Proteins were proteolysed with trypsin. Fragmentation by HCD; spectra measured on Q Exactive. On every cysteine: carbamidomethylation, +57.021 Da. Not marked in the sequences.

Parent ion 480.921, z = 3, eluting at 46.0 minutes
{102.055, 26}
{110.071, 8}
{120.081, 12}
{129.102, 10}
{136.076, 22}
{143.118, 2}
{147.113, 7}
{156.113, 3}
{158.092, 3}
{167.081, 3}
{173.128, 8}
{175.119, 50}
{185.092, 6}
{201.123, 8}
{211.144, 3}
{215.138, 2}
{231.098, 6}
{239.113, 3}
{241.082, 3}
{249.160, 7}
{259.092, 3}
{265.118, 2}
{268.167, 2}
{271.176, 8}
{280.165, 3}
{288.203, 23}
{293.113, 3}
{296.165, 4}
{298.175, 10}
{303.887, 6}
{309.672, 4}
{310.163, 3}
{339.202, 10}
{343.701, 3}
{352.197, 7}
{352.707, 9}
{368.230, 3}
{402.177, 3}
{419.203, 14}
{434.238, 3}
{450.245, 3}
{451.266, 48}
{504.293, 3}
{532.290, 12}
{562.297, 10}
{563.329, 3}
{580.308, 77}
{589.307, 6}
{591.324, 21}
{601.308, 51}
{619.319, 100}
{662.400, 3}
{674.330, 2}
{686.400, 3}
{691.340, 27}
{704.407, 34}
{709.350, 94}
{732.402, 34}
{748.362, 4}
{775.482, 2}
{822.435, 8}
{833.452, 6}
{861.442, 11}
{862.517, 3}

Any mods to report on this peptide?
No, none.

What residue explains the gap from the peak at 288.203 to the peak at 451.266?
The gap amounts to 163.063; the matching residue is tyrosine (Y) at residue mass 163.063.

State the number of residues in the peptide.
The peptide is 11 residues long.

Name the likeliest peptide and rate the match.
{"FRDLSIEEYIR": "secure"}

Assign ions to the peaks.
{"102.055": "Imm-E", "120.081": "Imm-F", "136.076": "Imm-Y", "158.092": "y1-NH3", "173.128": "int LS-CO", "175.119": "y1", "201.123": "int LS", "231.098": "int EE-CO", "241.082": "int EE-H2O", "259.092": "int EE", "265.118": "int EY-CO", "271.176": "y2-NH3", "288.203": "y2", "293.113": "int EY", "310.163": "b5++", "402.177": "b3-NH3", "419.203": "b3", "434.238": "y3-NH3", "451.266": "y3", "504.293": "a4", "532.290": "b4", "562.297": "y4-H2O", "580.308": "y4", "591.324": "a5", "601.308": "b5-H2O", "619.319": "b5", "691.340": "y5-H2O", "704.407": "a6", "709.350": "y5", "732.402": "b6", "822.435": "y6", "833.452": "a7", "861.442": "b7"}

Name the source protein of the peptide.
Probable arginine--tRNA ligase, mitochondrial (RARS2, Q5T160), residues 244 to 254.